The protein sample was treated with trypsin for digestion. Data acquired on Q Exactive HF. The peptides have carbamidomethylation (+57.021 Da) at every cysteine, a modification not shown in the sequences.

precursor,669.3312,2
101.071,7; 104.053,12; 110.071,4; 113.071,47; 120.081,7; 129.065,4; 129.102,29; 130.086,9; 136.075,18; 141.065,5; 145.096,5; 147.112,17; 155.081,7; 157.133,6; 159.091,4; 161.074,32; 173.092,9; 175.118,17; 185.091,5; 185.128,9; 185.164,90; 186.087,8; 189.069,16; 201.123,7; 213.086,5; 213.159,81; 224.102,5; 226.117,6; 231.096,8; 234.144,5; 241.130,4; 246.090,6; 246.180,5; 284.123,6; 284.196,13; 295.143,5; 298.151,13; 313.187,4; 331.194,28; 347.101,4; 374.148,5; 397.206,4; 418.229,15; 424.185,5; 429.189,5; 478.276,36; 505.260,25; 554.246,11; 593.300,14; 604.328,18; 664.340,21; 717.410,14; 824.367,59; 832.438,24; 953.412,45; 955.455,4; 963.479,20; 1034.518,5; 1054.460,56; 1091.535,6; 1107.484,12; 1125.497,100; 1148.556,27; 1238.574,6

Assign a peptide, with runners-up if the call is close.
{"VLATECADFGVR": "confident, 99%"}

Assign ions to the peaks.
y(1) +R	175.118
y(4) +FGV	478.276
y(5) +D	593.300
y(6) +A	664.340
y(7) +C	824.367
y(8) +E	953.412
y(9) +T	1054.460
y(10) +A	1125.497
y(11) +L	1238.574
b(2) +VL	213.159
b(3) +A	284.196
y(10)-H2O	1107.484
y(10)-H2O^2	554.246
a(2)	185.164
internal AT-CO	145.096
internal AT-H2O	155.081
internal LA-CO	157.133
internal AT	173.092
internal LA	185.128
internal TE-H2O	213.086
internal TE	231.096
internal CAD	347.101
Imm-F	120.081

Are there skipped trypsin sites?
No missed cleavages.

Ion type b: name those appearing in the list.
b2 and b3.

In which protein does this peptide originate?
Dehydrogenase/reductase SDR family member 4-like (LOC116300110, A0A6P8I9N7, Actinia tenebrosa), residues 194 to 205.